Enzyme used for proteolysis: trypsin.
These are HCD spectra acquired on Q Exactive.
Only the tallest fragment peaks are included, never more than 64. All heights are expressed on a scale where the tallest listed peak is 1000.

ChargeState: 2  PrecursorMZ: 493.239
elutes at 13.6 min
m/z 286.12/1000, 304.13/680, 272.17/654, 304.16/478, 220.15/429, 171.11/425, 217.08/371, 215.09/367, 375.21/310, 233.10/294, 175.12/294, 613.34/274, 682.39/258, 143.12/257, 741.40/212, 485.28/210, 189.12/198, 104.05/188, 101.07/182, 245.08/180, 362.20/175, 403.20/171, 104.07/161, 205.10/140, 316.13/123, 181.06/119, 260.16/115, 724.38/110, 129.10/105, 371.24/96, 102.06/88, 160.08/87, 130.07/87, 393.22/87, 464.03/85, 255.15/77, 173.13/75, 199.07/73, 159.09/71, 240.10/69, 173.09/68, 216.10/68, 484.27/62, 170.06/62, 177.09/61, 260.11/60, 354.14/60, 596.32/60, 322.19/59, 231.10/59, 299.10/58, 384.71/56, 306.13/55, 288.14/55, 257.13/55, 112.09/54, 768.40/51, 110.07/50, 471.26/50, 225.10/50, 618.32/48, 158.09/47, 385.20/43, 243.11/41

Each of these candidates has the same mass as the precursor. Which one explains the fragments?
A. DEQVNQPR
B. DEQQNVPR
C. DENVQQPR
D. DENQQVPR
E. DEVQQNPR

B, that is, DEQQNVPR.

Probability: 0.99
Explained peaks:
| m/z | ion |
|---|---|
| 272.17 | y_2 |
| 217.08 | a_2 |
| 175.12 | y_1 |
| 613.34 | y_5 |
| 741.40 | y_6 |
| 485.28 | y_4 |
| 101.07 | immonium Q |
| 245.08 | b_2 |
| 724.38 | y_6-NH3 |
| 371.24 | y_3 |
| 102.06 | immonium E |
| 255.15 | y_2-NH3 |
| 596.32 | y_5-NH3 |
| 112.09 | immonium R-NH3 |
| 158.09 | y_1-NH3 |